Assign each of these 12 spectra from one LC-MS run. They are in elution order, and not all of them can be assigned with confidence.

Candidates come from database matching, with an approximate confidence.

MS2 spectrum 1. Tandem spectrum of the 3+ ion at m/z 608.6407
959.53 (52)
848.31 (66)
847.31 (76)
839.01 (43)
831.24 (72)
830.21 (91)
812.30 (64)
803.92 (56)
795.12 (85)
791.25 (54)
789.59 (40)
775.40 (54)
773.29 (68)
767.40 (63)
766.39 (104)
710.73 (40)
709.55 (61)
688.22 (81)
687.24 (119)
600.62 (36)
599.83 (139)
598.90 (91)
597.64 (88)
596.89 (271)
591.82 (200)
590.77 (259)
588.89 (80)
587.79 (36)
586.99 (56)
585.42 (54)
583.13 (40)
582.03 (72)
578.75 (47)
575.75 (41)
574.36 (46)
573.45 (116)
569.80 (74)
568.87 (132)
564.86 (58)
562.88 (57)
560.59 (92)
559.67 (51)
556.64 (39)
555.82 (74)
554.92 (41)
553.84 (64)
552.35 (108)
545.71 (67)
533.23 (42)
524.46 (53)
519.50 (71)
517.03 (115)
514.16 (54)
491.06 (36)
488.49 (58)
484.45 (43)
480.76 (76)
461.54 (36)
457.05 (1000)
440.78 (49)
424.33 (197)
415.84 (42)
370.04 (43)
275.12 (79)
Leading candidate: EIVHLQAGQ[Deamidated]C[Carbamidomethyl]GNQIGAK
Confidence: low, 45%
Alternative assignments: EIVHLQ[Deamidated]AGQC[Carbamidomethyl]GNQIGAK [very low, 25%]; EIVHLQAGQC[Carbamidomethyl]GN[Deamidated]QIGAK [very low, 10%]; EIVHLQAGQC[Carbamidomethyl]GNQ[Deamidated]IGAK [very low, 5%]
The peaks do not settle the modification site.
Labelled peaks (first sequence): 275.12 is y3 +GAK | 687.24 is y7 | 847.31 is y8 +C[Carbamidomethyl] | 424.33 is y8 2+ | 517.03 is y10 2+ +GQ[Deamidated] | 597.64 is b11 2+ | 775.40 is b14 2+ +NQI | 803.92 is b15 2+ +G | 588.89 is b11-H2O 2+ | 766.39 is b14-H2O 2+

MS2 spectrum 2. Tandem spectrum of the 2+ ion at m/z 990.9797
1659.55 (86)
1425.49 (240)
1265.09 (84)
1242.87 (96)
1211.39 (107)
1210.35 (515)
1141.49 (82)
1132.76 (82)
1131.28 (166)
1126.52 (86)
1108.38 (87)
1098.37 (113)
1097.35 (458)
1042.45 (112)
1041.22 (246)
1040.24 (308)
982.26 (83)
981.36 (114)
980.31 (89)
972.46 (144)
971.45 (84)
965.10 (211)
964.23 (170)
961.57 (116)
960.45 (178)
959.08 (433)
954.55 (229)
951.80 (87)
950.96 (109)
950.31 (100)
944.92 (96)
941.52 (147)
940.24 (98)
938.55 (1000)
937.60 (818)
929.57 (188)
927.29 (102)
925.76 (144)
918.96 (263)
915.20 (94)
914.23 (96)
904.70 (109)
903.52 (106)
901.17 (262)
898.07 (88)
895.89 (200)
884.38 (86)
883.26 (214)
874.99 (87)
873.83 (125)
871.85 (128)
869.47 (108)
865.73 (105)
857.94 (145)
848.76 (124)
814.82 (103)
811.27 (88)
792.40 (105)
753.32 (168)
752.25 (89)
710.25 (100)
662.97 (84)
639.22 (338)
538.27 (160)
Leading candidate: ATAAGAITIIGGGDTATC[Carbamidomethyl]C[Carbamidomethyl]AK picked at isotope +1
Confidence: high, 90%
Mods: carbamidomethylation on C18 and carbamidomethylation on C19
Cleavages seen: 6 of 20
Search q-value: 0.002
Order taken from the database: A1-I9, G12-D14, T17-K21
Labelled peaks: 639.22 is y5 | 710.25 is y6 +A | 811.27 is y7 +T | 1040.24 is y10 +GGD | 1097.35 is y11 +G | 1210.35 is y12 +I | 883.26 is b10 | 940.24 is b11 +G | 752.25 is b9-H2O | 538.27 is b7-H2O or y4 | 981.36 is precursor-H2O 2+ | 884.38 is b10 iso1 | 1041.22 is y10 iso1 | 1098.37 is y11 iso1 | 1211.39 is y12 iso1

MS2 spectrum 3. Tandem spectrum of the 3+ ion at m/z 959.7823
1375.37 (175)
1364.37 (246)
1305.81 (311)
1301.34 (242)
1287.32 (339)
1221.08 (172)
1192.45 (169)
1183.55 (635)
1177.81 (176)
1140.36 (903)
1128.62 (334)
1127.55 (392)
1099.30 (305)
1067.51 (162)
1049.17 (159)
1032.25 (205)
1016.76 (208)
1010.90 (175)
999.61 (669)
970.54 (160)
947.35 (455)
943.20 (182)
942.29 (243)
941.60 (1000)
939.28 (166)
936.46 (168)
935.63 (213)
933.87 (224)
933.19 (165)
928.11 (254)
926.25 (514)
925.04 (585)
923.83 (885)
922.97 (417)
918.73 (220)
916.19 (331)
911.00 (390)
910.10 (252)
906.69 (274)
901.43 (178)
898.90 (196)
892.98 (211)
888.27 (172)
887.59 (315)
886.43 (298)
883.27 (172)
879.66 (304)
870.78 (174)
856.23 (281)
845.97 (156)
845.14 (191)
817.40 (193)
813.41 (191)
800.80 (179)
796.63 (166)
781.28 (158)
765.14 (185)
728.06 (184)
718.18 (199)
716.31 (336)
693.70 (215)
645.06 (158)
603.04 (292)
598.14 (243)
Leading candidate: EFAC[Carbamidomethyl]NGTVVEHPEYGEVLQLQGDQR picked at isotope +2
Confidence: low, 45%
Labelled peaks: 716.31 is y6 | 1099.30 is y19 2+ | 1127.55 is y20 2+ +G | 916.19 is y24 3+ | 817.40 is b14 2+ | 1016.76 is b18 2+ | 1287.32 is b23 2+

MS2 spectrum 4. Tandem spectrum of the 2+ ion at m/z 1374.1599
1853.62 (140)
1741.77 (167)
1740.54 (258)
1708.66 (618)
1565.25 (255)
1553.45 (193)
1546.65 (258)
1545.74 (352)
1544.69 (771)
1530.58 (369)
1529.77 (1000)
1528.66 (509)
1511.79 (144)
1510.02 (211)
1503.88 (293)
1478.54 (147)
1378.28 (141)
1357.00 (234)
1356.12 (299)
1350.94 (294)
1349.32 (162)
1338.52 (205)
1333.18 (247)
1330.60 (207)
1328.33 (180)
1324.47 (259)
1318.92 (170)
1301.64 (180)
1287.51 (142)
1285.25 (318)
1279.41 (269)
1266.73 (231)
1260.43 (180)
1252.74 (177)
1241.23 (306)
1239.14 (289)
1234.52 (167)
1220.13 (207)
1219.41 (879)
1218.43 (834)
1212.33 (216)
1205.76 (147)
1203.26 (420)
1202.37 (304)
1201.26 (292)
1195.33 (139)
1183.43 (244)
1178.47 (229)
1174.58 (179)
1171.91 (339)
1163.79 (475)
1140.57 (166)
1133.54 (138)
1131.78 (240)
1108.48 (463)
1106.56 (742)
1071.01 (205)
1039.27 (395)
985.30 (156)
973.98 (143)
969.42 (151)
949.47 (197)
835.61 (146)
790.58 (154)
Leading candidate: SGPYGQIFRPDN[Deamidated]IVYGSTGAGNNYAK
Confidence: moderate, 65%
Labelled peaks: 1039.27 is y11 | 1202.37 is y12 +Y | 1301.64 is y13 +V | 1529.77 is y15 +N[Deamidated]I | 949.47 is y18 2+ +RPD | 1171.91 is y22 2+ | 1330.60 is y25 2+ +GPY | 1218.43 is b11 | 1708.66 is b15 | 1530.58 is y15 iso1

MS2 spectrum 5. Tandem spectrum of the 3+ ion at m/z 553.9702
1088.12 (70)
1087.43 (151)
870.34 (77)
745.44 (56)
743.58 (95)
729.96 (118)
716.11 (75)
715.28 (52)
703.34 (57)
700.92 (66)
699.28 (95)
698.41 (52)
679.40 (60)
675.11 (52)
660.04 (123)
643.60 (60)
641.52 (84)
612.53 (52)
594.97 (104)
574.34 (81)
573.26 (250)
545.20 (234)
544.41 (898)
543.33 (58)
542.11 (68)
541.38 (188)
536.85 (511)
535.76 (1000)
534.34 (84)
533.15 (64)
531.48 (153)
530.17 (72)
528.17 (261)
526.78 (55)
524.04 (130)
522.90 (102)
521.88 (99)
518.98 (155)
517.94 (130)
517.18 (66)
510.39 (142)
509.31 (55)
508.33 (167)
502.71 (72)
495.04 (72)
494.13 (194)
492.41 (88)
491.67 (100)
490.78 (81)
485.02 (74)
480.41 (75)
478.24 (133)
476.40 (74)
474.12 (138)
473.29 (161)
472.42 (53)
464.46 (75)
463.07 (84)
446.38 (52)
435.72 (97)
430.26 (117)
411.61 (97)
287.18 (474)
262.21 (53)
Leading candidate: [Carbamidomethyl]-LHFFIPGFAPLTSR
Confidence: moderate, 80%
Labelled peaks: 262.21 is y2 +SR | 476.40 is y4 +LT | 573.26 is y5 +P | 287.18 is y5 2+ | 473.29 is y9 2+ | 745.44 is y13 2+ | 715.28 is b5 | 435.72 is b7 2+ +PG | 1087.43 is b9 +FA | 544.41 is b9 2+ | 743.58 is b13 2+ | 535.76 is b9-H2O 2+ or b9-NH3 2+ | 574.34 is y5 iso1

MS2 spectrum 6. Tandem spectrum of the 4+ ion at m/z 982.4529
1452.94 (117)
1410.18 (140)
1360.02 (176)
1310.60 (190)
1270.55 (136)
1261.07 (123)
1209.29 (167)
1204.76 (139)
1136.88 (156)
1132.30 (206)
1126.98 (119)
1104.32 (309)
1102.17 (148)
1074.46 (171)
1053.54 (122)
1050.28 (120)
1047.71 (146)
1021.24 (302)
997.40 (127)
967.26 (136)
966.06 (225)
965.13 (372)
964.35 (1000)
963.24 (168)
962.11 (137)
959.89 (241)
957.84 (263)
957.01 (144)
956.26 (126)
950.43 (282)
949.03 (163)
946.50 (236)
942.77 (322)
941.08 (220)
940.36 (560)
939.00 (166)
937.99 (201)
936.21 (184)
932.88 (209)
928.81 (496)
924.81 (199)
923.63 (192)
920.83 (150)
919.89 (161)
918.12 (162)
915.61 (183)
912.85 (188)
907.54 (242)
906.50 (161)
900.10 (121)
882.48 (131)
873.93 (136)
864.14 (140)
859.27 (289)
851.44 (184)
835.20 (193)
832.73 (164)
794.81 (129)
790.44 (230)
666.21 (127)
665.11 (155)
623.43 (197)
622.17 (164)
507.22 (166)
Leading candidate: GKDGC[Carbamidomethyl]QGDSGGPLLVFEPDGNYVQAGVVSWGIGC[Carbamidomethyl]ADSR picked at isotope +2
Confidence: moderate, 75%
Labelled peaks: 665.11 is y6 | 835.20 is y8 +GI | 1021.24 is y9 +W | 1104.32 is y21 2+ | 1360.02 is b27 2+ | 1452.94 is b29 2+ +VS

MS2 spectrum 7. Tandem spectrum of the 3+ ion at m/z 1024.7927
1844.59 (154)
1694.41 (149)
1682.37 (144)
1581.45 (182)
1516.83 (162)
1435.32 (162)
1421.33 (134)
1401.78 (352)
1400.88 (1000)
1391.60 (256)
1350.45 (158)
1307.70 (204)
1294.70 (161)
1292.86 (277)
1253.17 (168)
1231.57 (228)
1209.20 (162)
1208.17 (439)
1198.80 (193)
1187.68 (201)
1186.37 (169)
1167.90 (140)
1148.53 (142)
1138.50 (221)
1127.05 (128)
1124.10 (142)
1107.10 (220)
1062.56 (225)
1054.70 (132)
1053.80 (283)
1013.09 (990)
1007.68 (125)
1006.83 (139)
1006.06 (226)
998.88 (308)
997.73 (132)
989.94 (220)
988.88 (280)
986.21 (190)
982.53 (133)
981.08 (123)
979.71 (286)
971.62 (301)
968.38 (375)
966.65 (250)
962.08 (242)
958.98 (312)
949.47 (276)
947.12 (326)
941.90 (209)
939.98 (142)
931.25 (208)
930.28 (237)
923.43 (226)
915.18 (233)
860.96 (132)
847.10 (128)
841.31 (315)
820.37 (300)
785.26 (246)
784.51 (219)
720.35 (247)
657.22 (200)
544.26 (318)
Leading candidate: LNNC[Carbamidomethyl]FANIC[Carbamidomethyl]DAQFLYDYEYLGNTPR picked at isotope +1
Confidence: high, 85%
Mods: carbamidomethylation on C4 and carbamidomethylation on C9
Cleavages seen: 7 of 24
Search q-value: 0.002
Order taken from the database: L1-A6, N7-L14, Y15-Y17, G21-T23, P24-R25
Labelled peaks: 544.26 is y5 | 657.22 is y6 +L | 820.37 is y7 +Y | 949.47 is y8 +E | 720.35 is b6 | 841.31 is b14 2+ | 1208.17 is b19 2+ | 1400.88 is b23 2+ | 971.62 is b16-H2O 2+ | 1391.60 is b23-H2O 2+

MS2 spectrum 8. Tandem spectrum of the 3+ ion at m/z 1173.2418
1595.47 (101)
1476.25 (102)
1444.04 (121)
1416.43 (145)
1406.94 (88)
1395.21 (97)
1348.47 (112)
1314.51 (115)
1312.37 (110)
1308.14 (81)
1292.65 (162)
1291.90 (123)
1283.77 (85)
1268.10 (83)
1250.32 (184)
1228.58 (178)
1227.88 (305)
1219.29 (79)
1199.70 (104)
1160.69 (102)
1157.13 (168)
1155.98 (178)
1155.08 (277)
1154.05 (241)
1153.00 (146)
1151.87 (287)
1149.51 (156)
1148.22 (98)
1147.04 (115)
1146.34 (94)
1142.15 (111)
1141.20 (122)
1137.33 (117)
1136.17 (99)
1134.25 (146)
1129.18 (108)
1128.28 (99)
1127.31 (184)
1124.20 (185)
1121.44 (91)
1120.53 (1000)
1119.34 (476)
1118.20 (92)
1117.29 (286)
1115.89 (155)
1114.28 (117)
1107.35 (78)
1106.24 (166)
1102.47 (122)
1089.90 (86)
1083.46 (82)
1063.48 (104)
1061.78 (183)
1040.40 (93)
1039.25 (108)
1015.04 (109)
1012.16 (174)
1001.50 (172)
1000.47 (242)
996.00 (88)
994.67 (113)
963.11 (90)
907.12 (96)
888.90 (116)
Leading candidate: EAEGC[Carbamidomethyl]DC[Carbamidomethyl]LQGFQVVHSIGGGTGSGLGTLILSQLR picked at isotope +1
Confidence: low, 40%
Alternative assignments: EAEGC[Carbamidomethyl]DC[Carbamidomethyl]LQGFQ[Deamidated]VVHSIGGGTGSGLGTLILSQLR [very low, 10%]; EAEGC[Carbamidomethyl]DC[Carbamidomethyl]LQGFQVVHSIGGGTGSGLGTLILSQ[Deamidated]LR [very low, 5%]
The extra dalton could be deamidation or an isotope peak.
Labelled peaks (first sequence): 1000.47 is y9 | 1012.16 is y21 2+ | 1061.78 is y22 2+ +V | 1227.88 is y25 2+ +GFQ | 1291.90 is y26 2+ +Q | 1348.47 is y27 2+ +L | 1120.53 is b10 | 994.67 is b18 2+ | 1063.48 is b9 or y31 3+ | 1102.47 is b10-H2O or b21 2+ | 1001.50 is y9 iso1 | 1121.44 is b10 iso1

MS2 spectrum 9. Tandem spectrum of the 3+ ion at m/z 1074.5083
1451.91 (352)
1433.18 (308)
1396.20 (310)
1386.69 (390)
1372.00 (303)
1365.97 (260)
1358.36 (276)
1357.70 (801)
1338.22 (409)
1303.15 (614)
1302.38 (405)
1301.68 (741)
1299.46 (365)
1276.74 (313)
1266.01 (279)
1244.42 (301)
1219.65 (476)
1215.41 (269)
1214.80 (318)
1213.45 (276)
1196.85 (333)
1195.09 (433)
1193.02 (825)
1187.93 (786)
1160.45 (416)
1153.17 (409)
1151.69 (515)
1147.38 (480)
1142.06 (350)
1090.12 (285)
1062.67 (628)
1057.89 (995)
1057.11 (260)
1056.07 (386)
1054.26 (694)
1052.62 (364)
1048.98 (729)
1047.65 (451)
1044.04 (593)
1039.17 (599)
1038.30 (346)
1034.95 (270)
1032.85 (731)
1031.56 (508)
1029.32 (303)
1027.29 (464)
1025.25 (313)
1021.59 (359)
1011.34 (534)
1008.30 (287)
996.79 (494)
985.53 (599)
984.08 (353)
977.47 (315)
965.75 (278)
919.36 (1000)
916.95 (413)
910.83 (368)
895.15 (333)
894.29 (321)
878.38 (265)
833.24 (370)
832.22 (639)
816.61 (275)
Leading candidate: AAVDDFPLC[Carbamidomethyl]VHLVSDEYEQLSSEALEAGR picked at isotope +1
Confidence: high, 85%
Mods: carbamidomethylation on C9
Cleavages seen: 6 of 28
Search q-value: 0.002
Order taken from the database: A1-F6, P7-L8, C9-E18, Q19-L20, S22-E23, A24-R29
Labelled peaks: 832.22 is y8 | 919.36 is y9 +S | 1160.45 is y11 +QL | 1196.85 is y21 2+ | 1301.68 is y23 2+ +PL | 1151.69 is b20 2+ | 1195.09 is b21 2+ +S | 1303.15 is b23 2+ +SE | 1365.97 is y24-H2O 2+ | 833.24 is y8 iso1

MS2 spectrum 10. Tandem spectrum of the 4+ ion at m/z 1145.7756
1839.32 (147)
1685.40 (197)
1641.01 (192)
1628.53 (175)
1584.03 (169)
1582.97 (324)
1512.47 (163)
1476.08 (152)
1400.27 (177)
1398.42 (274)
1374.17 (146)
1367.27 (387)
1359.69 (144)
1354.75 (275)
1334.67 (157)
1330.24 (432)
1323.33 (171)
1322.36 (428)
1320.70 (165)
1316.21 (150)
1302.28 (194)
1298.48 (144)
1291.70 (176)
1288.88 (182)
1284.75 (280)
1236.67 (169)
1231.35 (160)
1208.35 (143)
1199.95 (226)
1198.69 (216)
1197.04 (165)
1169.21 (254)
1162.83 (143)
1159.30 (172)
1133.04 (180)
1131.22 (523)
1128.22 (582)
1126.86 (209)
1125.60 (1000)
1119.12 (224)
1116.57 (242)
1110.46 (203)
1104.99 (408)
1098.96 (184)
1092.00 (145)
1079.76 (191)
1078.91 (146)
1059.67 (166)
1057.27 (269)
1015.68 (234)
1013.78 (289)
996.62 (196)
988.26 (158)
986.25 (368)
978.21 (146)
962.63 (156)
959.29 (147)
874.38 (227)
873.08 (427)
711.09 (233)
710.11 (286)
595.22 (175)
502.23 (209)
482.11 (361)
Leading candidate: VSDTVVEPYNATLSVHQLVENTDESYC[Carbamidomethyl]IDNEALYDIC[Carbamidomethyl]FR picked at isotope +1
Confidence: moderate, 70%
Alternative assignments: VSDTVVEPYN[Deamidated]ATLSVHQLVENTDESYC[Carbamidomethyl]IDNEALYDIC[Carbamidomethyl]FR [very low, 5%]; VSDTVVEPYNATLSVHQLVEN[Deamidated]TDESYC[Carbamidomethyl]IDNEALYDIC[Carbamidomethyl]FR [very low, 5%]
Labelled peaks (first sequence): 482.11 is y3 +C[Carbamidomethyl]FR | 595.22 is y4 +I | 710.11 is y5 +D | 873.08 is y6 +Y | 986.25 is y7 +L | 1057.27 is y8 +A | 1199.95 is y19 2+ | 1159.30 is y29 3+ | 502.23 is b5 | 1582.97 is b28 2+ | 1398.42 is y11-NH3 | 1092.00 is y17 2+ or b20 2+

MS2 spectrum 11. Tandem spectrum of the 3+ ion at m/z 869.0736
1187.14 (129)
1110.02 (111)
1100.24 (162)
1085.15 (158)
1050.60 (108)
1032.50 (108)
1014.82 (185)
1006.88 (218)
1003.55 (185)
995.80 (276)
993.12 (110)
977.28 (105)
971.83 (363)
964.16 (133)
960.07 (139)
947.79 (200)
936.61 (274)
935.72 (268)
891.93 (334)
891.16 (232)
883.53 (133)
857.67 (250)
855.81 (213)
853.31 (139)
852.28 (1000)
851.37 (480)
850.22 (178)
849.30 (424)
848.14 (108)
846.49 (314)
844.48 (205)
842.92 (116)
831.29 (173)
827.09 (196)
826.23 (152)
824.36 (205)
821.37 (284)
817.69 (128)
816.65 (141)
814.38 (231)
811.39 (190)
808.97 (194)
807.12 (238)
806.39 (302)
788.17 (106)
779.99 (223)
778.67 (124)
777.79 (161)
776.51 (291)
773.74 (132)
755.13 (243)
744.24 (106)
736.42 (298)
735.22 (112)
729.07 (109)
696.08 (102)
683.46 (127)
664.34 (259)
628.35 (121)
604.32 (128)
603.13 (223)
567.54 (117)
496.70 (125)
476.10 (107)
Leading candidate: [Carbamidomethyl]-LC[Carbamidomethyl]YVALDFEQEMATAAASTSLEK
Confidence: very low, 30%
Labelled peaks: 735.22 is y7 | 806.39 is y8 +A | 857.67 is y16 2+ | 1006.88 is y19 2+ +ALD | 814.38 is b13 2+ | 476.10 is y4 or b3-H2O | 664.34 is y6 or b5 | 971.83 is y18 2+ or b17 2+

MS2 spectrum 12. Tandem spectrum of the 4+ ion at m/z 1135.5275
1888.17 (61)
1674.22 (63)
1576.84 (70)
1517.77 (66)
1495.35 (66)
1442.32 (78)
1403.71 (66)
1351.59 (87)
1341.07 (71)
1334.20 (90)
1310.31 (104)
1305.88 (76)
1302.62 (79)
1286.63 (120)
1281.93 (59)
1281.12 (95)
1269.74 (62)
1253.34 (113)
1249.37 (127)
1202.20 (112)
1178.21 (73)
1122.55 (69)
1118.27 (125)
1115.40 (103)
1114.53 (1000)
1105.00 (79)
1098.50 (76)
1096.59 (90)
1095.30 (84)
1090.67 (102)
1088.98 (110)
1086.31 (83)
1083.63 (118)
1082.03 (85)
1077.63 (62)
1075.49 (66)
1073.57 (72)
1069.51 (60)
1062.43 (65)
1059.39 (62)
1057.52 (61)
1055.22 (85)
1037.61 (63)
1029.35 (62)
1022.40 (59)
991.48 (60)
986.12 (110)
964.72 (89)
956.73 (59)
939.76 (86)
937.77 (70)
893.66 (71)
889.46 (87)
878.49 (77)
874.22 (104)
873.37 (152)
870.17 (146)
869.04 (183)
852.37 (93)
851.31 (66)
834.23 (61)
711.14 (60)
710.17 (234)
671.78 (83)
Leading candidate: VSDTVVEPYNATLALNQLIENSDESFC[Carbamidomethyl]IDNEALYDIC[Carbamidomethyl]FR picked at isotope +1
Confidence: very low, 20%
Alternative assignments: VSDTVVEPYNATLALNQLIEN[Deamidated]SDESFC[Carbamidomethyl]IDNEALYDIC[Carbamidomethyl]FR [very low, 15%]; VSDTVVEPYNATLALNQLIENSDESFC[Carbamidomethyl]IDN[Deamidated]EALYDIC[Carbamidomethyl]FR [very low, 10%]; VSDTVVEPYNATLALN[Deamidated]QLIENSDESFC[Carbamidomethyl]IDNEALYDIC[Carbamidomethyl]FR [very low, 5%]
The extra dalton could be deamidation or an isotope peak.
Labelled peaks (first sequence): 710.17 is y5 | 873.37 is y6 +Y | 986.12 is y7 +L | 1057.52 is y8 +A | 1249.37 is y20 2+ | 1086.31 is b10-H2O or b20 2+ | 711.14 is y5 iso1 | 874.22 is y6 iso1

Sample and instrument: Source species: Pieris rapae rapae. Recorded for this sample: health: wild-caught adult male. Enzyme used for proteolysis: trypsin. Note that the data were acquired on Orbitrap Fusion Lumos with CID fragmentation. Fragment masses are of low resolution, good to about 0.5 m/z.